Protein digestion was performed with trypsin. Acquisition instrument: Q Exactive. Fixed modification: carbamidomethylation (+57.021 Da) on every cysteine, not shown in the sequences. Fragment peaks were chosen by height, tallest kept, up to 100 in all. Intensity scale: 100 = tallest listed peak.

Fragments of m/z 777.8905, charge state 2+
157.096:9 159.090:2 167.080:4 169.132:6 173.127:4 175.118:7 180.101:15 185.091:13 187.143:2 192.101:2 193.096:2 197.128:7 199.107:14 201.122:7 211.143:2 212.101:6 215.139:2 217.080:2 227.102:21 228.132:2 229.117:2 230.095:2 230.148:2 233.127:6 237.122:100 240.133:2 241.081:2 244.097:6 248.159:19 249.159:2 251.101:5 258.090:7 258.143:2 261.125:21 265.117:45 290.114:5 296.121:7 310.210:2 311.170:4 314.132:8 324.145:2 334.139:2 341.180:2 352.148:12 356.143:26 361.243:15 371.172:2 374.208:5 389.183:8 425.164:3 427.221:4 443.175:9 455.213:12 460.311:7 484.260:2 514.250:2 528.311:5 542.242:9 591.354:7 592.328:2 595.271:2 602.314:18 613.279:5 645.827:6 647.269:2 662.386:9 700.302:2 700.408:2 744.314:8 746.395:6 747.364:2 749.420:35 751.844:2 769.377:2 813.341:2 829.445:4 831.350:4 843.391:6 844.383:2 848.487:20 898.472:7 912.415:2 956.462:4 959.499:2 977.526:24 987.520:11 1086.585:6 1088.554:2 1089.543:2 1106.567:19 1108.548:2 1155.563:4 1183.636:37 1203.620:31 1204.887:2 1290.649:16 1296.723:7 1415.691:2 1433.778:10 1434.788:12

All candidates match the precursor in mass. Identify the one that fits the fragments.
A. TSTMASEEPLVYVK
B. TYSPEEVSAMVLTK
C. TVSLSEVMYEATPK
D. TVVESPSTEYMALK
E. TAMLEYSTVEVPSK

The answer is B, TYSPEEVSAMVLTK.

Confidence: 0.99
Peak labels: 157.096 (SP-CO internal), 167.080 (SP-H2O internal), 185.091 (SP internal), 187.143 (LT-CO internal), 197.128 (LT-H2O internal), 199.107 (PE-CO internal), 201.122 (EV-CO internal), 215.139 (LT internal), 227.102 (PE internal), 229.117 (EV internal), 230.148 (y2-H2O), 237.122 (a2), 240.133 (VSA-H2O internal), 248.159 (y2), 251.101 (YS internal), 258.143 (VSA internal), 265.117 (b2), 290.114 (SAM internal), 296.121 (SPE-H2O internal), 314.132 (SPE internal), 334.139 (b3-H2O), 352.148 (b3), 356.143 (PEE internal), 361.243 (y3), 389.183 (VSAM internal), 443.175 (SPEE internal), 455.213 (PEEV internal), 460.311 (y4), 542.242 (PEEVS internal), 591.354 (y5), 602.314 (y11^2), 613.279 (PEEVSA internal), 645.827 (y12^2), 662.386 (y6), 749.420 (y7), 769.377 (parent-NH3^2), 848.487 (y8), 977.526 (y9), 1088.554 (y10-H2O), 1089.543 (y10-NH3), 1106.567 (y10), 1203.620 (y11), 1290.649 (y12)